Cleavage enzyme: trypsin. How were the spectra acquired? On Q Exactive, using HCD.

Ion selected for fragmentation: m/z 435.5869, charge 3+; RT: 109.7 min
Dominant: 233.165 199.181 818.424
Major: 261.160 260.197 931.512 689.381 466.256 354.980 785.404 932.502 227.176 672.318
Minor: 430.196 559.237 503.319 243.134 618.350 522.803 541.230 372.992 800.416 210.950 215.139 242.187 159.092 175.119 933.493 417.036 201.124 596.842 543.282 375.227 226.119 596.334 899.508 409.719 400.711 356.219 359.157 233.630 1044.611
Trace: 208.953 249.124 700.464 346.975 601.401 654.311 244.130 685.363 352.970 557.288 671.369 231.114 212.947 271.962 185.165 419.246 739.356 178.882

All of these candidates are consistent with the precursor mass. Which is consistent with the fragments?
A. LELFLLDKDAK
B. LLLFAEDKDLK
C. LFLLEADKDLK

The answer is C.

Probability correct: 0.99
Peak annotations: 199.181 int LL-CO, 215.139 int LE-CO, 227.176 int LL, 233.165 a2, 242.187 y2-H2O, 243.134 int LE, 244.130 int DK, 260.197 y2, 261.160 b2, 356.219 int LLE, 359.157 int DKD, 375.227 y3, 400.711 y7-H2O(2+), 409.719 y7(2+), 430.196 int ADKD, 466.256 y8(2+), 503.319 y4, 522.803 y9(2+), 596.334 y10(2+), 618.350 y5, 671.369 y6-H2O, 689.381 y6, 800.416 y7-H2O, 818.424 y7, 931.512 y8, 1044.611 y9